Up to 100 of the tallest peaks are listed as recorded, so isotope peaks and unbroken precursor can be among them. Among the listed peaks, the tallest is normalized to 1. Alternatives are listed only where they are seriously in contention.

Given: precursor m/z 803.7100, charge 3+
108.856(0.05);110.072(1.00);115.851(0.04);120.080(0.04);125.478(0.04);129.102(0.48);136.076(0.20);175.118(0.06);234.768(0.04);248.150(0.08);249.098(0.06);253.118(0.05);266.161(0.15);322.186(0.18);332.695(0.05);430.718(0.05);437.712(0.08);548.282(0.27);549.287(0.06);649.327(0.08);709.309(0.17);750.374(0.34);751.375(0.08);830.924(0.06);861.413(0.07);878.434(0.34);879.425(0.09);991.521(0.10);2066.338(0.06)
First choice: HKVNEHEQDGNELQTTPEFR via the M+1 peak
Probability: 0.85
Molecular formula: C101H154N32O37
Calculated mass: 2407.1153 Da
Matched intensity: 72%
Source protein: Protein CUSTOS (CUSTOS, Q96C57)
Residues: 64-83
Organism: Homo sapiens
Measured neutral mass: 2408.108 Da (M+1 peak)
Fragment assignments: 110.07 [imm(H)], 120.08 [imm(F)], 175.12 [y(1)], 248.15 [b(2)-H2O], 266.16 [b(2)], 322.19 [y(2)], 430.72 [y(7)-H2O++], 437.71 [b(7)++], 548.28 [y(4)], 549.29 [y(4) iso1], 649.33 [y(5)], 709.31 [b(12)++], 750.37 [y(6)], 751.38 [y(6) iso1], 861.41 [y(7)-NH3], 878.43 [y(7)], 991.52 [y(8)]

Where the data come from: The sample originates from Homo sapiens. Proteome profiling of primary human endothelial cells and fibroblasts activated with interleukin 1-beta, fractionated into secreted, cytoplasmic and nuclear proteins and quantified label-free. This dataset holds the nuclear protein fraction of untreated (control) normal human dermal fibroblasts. The sample: material: primary fibroblasts; treatment: untreated control; extract: nuclear protein fraction; method: LC-MS/MS Q Exactive, data-dependent, label-free. Proteins were proteolysed with trypsin. Fragmentation used: HCD.